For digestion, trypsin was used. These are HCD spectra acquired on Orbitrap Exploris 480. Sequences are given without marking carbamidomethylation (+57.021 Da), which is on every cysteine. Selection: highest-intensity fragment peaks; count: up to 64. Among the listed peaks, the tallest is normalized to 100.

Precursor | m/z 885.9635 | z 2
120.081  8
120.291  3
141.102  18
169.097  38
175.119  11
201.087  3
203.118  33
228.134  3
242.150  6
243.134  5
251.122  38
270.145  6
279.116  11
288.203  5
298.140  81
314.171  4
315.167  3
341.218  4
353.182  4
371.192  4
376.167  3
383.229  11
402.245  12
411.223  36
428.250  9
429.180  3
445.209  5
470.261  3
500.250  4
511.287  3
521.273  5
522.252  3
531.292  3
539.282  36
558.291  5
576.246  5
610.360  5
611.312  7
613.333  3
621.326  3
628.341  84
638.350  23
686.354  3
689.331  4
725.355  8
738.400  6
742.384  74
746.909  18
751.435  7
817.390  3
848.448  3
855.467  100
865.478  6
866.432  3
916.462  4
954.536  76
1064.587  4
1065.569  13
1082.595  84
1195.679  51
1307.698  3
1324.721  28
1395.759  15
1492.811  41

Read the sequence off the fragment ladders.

The precursor sits at m/z 885.9635 with charge 2+, so the neutral mass is 1769.912 Da.

y ions in order from the C-terminus, measured from water plus a proton (19.018):
y1 175.119: +156.101 = R
y2 288.203: +113.084 = L/I
y3 402.245: +114.042 = N
y4 531.292: +129.047 = E
y5 628.341: +97.049 = P
y6 742.384: +114.043 = N
y7 855.467: +113.083 = L/I
y8 954.536: +99.069 = V
y9 1082.595: +128.059 = Q
y10 1195.679: +113.084 = L/I
y11 1324.721: +129.042 = E
y12 1395.759: +71.038 = A
y13 1492.811: +97.052 = P
From the final y ion to the whole peptide (MH+): 278.11 = a gap that fits D + Y, or F + M (order open)

b series, read from the N-terminus, starting from a proton (1.007):
b2 279.116: +278.109 = a gap that fits D + Y, or F + M (order open)
b3 376.167: +97.051 = P
b5 576.246: +200.079 = a gap that fits A + E (order open)
b6 689.331: +113.085 = L/I
b7 817.390: +128.059 = Q
b8 916.462: +99.072 = V

Result: [278.109]PAELQVLNPENLR, incomplete where a mass is shown. I and L are not distinguished.

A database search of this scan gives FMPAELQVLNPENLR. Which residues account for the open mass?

The gap of 278.109 is FM, calculated 278.109.
The peptide's calculated mass is 1769.913 Da.

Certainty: near certain
Assigned peaks:
175.119  y1
288.203  y2
402.245  y3
531.292  y4
628.341  y5
742.384  y6
855.467  y7
954.536  y8
1082.595  y9
1195.679  y10
1324.721  y11
1395.759  y12
1492.811  y13
746.909  y13 2+
279.116  b2
376.167  b3
576.246  b5
689.331  b6
817.390  b7
916.462  b8
611.312  y5-NH3
725.355  y6-NH3
1064.587  y9-H2O
1065.569  y9-NH3
1307.698  y11-NH3
738.400  y13-NH3 2+
251.122  a2
141.102  internal-PA-CO
169.097  internal-PA
201.087  internal-AE
228.134  internal-QV
242.150  internal-LQ
243.134  internal-EL
298.140  internal-PAE
314.171  internal-AEL
341.218  internal-LQV
353.182  internal-ELQ-H2O
371.192  internal-ELQ
411.223  internal-PAEL
429.180  internal-MPAE
470.261  internal-ELQV
539.282  internal-PAELQ
638.350  internal-PAELQV
120.081  imm. F